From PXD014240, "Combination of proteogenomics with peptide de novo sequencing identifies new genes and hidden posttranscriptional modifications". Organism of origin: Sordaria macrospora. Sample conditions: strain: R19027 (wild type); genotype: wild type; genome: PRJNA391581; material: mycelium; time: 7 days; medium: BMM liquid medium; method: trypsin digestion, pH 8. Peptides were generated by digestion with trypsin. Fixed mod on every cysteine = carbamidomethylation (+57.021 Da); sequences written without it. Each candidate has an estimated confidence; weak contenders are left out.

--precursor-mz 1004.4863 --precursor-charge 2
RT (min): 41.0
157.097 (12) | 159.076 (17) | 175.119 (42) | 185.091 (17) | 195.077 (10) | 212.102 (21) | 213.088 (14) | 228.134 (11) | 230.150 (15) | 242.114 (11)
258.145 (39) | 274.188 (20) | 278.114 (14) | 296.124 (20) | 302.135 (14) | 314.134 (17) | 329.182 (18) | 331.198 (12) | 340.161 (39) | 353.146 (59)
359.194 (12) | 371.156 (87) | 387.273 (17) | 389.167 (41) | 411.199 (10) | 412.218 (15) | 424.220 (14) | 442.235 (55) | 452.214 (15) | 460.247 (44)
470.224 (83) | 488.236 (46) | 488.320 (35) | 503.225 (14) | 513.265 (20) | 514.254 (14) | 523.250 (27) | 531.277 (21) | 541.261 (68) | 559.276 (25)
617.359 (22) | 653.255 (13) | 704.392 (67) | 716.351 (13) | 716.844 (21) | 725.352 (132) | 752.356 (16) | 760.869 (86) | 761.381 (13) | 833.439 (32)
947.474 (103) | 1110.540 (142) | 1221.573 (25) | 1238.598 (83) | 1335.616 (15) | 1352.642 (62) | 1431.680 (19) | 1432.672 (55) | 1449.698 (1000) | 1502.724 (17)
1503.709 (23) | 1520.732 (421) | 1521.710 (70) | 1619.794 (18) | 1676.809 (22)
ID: ETTGVAPNQYNESETLVR
Est. probability: 99%
Next best: none
Monoisotopic mass: 2006.9545 Da
Error: +1.8 ppm
Explained intensity: 87%
Protein match: Vacuolar protein sorting-associated protein 26 (SMACR_04275, A0A8S9A579)
Location: 211-228
Taxon: Sordaria macrospora
Precursor neutral mass: 2006.958 Da
Stretches of unproven order: E1-T3
Fragment annotation:
ion	m/z
internal-GV	157.097
internal-TG	159.076
y1	175.119
internal-PN	212.102
b2-H2O	213.088
internal-GVA	228.134
internal-TGV	258.145
y2	274.188
internal-YN	278.114
b3-H2O	314.134
internal-TGVA	329.182
internal-PNQ	340.161
internal-TTGV	359.194
b4-H2O	371.156
y3	387.273
b4	389.167
internal-APNQ	411.199
b5-H2O	470.224
b5	488.236
y4	488.320
internal-PNQY	503.225
a6	531.277
b6-H2O	541.261
b6	559.276
y5	617.359
y6	704.392
y12-H2O^2+	716.351
y12-NH3^2+	716.844
y12^2+	725.352
b8-H2O	752.356
y13^2+	760.869
y7	833.439
y8	947.474
y9	1110.540
y10-NH3	1221.573
y10	1238.598
y11-NH3	1335.616
y11	1352.642
y12-H2O	1431.680
y12-NH3	1432.672
y12	1449.698
y13-H2O	1502.724
y13-NH3	1503.709
y13	1520.732
y14	1619.794
y15	1676.809